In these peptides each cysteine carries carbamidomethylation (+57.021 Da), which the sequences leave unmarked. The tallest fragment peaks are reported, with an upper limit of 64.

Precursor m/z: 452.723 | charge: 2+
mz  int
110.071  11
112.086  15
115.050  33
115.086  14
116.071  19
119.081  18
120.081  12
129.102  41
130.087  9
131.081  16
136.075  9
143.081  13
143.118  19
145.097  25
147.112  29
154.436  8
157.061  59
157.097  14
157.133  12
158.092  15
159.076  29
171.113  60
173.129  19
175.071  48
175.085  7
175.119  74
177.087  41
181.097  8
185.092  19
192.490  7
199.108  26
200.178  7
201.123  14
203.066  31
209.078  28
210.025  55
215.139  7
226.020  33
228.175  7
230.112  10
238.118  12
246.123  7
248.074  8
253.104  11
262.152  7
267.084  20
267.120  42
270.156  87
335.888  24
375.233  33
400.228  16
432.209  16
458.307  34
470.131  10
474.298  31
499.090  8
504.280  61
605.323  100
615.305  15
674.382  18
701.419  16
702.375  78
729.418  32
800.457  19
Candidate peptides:
* SDPTELSR 99%
PTMs: none
Elemental formula: C36H61N11O16
Theoretical neutral mass: 903.4298 Da
Matched intensity: 29%
Bonds covered: 6 of 7
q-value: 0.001
Measured neutral mass: 903.431 Da
Peak assignments:
* 605.323 = y5
* 702.375 = y6
* 175.119 = y1
* 504.280 = y4
* 175.071 = a2
* 375.233 = y3
* 203.066 = b2
* 112.086 = R-NH3 immonium
* 158.092 = y1-NH3
* 262.152 = y2

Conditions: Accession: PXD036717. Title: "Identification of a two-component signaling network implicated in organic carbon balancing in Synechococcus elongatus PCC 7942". Sample source (organism): Synechococcus elongatus PCC 7942 = FACHB-805. Proteins were cut into peptides with trypsin. Analysis was carried out on Q Exactive. Fragments with a clear isotope pattern were recalculated as singly charged ions.